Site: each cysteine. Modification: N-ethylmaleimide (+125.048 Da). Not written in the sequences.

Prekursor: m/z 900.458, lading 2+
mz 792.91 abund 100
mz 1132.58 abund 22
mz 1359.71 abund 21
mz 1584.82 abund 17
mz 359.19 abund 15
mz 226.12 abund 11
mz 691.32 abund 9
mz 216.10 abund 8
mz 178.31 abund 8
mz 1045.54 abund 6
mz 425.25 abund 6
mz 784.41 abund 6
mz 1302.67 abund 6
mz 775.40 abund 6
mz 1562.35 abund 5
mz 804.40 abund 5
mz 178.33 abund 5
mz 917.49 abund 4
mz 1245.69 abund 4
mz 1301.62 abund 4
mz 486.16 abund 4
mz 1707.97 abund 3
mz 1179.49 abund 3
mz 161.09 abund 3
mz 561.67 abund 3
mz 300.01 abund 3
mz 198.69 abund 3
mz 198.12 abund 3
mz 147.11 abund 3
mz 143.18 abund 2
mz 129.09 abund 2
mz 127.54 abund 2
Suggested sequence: SQPQGGISQLLSSSAPDK
Probability: 99%
Other contenders: none
Mods: none | Monoisotopic mass: 1798.9061 Da | Matched intensity: 78% | Cleavages seen: 10 of 17 | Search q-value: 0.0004 | Residues whose order the peaks leave open: S1-Q2, P3-Q4, G6-I7, S12-A15, P16-D17
Annotation:
| m/z | ion |
|---|---|
| 147.11 | y1 +K |
| 359.19 | y3 +PD |
| 691.32 | y7 |
| 804.40 | y8 +L |
| 917.49 | y9 +L |
| 1045.54 | y10 +Q |
| 1132.58 | y11 +S |
| 1302.67 | y13 +GI |
| 1359.71 | y14 +G |
| 1584.82 | y16 +PQ |
| 792.91 | y16^2+ |
| 216.10 | b2 +SQ |
| 784.41 | y16-NH3^2+ |
| 198.12 | int(QP-CO) |
| 226.12 | int(QP) |

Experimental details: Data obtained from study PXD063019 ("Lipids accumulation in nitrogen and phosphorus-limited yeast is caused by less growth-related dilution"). The study's record names Yarrowia lipolytica and Rhodotorula toruloides. Recorded for this sample: strain: IFO0880; material: cells; method: label-free data-dependent acquisition, Orbitrap Fusion Lumos. Proteolytic enzyme: trypsin. Precursors were fragmented using HCD.